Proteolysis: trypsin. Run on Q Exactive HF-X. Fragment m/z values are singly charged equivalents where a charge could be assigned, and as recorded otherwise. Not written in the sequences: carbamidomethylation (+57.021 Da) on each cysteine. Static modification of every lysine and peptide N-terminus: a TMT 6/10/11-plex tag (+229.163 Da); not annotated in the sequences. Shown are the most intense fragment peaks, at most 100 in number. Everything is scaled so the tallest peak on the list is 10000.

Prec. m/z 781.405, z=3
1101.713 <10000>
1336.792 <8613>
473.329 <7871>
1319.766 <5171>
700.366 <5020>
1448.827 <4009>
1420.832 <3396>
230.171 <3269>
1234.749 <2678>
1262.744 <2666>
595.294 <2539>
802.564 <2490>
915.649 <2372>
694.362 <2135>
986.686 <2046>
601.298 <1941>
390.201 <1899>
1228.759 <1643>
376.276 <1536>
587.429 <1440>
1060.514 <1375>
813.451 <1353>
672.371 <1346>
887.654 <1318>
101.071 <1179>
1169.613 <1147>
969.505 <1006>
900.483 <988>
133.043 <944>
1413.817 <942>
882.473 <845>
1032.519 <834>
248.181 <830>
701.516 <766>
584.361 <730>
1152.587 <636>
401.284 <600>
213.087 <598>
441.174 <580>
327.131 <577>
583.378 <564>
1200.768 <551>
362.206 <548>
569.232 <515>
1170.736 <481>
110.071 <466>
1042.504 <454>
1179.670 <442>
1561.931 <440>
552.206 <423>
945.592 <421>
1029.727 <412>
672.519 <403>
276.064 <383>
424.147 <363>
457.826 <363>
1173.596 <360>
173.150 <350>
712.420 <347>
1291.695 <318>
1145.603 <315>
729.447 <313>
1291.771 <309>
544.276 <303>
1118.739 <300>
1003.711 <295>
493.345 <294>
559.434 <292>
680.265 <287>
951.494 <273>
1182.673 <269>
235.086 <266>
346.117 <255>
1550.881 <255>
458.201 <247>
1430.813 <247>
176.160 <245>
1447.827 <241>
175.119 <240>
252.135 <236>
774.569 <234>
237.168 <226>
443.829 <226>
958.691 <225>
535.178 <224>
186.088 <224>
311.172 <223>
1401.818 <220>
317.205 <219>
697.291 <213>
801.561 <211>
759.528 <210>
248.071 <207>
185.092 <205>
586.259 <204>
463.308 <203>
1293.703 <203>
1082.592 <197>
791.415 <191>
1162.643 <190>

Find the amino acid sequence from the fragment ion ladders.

The precursor at m/z 781.405 with charge 3+ has a neutral mass of 2341.193 Da.

y ladder (C-terminus first), start = water + proton (19.018):
y1 376.276: +357.258 = K(+229.16)
y2 473.329: +97.053 = P
y4 729.447: +256.118 = a mass that would fit Q + Q
y? 1169.613: +440.166 = an unread stretch
From the last y ion to the whole peptide (MH+): 1172.59 = an unread stretch

The b series goes from the N-terminus, and its starting value is a proton (1.007):
b1 390.201: +389.194 = C(+57.02) with the terminal +229.16
b3 544.276: +154.075 = possibly G + P (order not shown)
b4 601.298: +57.022 = G
b5 700.366: +99.068 = V
b6 813.451: +113.085 = L/I
b7 900.483: +87.032 = S
b8 1060.514: +160.031 = C(+57.02)
b9 1173.596: +113.082 = L/I

Partial sequence: C<gap 154.075>GVLSCL<gap 440.166><gap 256.118>PK. Mass does not tell L from I, so L stands for either.

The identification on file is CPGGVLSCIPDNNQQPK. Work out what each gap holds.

154.075: PG, 154.074 by calculation
440.166: PDNN, 440.166 by calculation
256.118: QQ, 256.117 by calculation
Calculated mass 2341.192 Da; observed 2341.193 Da.

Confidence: 0.99
Identified fragments: y1 (376.276) | y2 (473.329) | y2++ (237.168) | y4 (729.447) | y8 (1169.613) | b1 (390.201) | b3 (544.276) | b4 (601.298) | b5 (700.366) | b6 (813.451) | b7 (900.483) | b8 (1060.514) | b9 (1173.596) | y3-H2O (583.378) | y3-NH3 (584.361) | y4-NH3 (712.420) | y8-NH3 (1152.587) | b7-H2O (882.473) | b8-H2O (1042.504) | a1 (362.206) | a5 (672.371) | a8 (1032.519) | a9 (1145.603) | internal PGGV (311.172) | internal PDN (327.131) | internal PDNN (441.174) | internal PDNNQ (569.232) | internal PDNNQQ (697.291) | immonium Q (101.071) | immonium C(cam) (133.043) | whole tag (230.171)